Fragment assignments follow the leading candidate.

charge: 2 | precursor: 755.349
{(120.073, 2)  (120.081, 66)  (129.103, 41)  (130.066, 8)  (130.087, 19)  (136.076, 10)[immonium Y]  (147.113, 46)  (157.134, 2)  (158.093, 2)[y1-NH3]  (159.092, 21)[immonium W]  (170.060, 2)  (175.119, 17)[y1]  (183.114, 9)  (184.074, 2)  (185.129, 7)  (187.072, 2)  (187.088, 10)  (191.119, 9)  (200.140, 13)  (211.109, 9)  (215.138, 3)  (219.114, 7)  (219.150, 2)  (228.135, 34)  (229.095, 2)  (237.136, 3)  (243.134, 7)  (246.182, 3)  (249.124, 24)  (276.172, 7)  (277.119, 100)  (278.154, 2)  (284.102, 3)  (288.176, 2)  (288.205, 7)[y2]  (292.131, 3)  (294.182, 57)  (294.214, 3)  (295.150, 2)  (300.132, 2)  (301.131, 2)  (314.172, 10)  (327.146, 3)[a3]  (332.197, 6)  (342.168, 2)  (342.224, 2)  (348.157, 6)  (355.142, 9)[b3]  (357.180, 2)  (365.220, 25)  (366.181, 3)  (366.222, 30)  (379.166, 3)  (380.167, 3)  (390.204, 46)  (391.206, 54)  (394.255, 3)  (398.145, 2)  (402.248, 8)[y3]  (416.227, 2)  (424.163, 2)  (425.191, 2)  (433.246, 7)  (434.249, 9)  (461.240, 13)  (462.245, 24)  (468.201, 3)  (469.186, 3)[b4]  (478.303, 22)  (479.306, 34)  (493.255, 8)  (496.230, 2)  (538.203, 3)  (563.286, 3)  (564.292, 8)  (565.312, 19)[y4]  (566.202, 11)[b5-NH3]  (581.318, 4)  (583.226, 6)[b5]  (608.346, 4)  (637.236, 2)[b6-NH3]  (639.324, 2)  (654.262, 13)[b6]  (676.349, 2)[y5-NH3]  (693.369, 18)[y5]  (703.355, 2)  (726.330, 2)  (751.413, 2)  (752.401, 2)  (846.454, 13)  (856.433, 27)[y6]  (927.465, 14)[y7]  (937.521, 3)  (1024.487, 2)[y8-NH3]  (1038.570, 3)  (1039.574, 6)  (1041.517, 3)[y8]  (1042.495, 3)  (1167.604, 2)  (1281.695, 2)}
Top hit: [Gln->pyro-Glu]-QGWNNAYQYNLR
Confidence: 99%
Competing matches: none
PTMs: cyclisation to pyroglutamate on the N-terminus; Molecular formula: C68H92N20O20; Matched intensity: 18%; Cleavages seen: 9 of 11; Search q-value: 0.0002; Neutral mass: 1508.683 Da

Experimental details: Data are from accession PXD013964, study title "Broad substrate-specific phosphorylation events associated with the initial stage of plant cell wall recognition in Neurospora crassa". The sample comes from Neurospora crassa. The sample: strain: FGSC 2489; genotype: wild type; medium: Vogel's salts, pre-grown on 2% sucrose; treatment: cellobiose; dose: 0.5%; time: 2 minute. Enzymatic digestion was performed using trypsin. The instrument used was Q Exactive.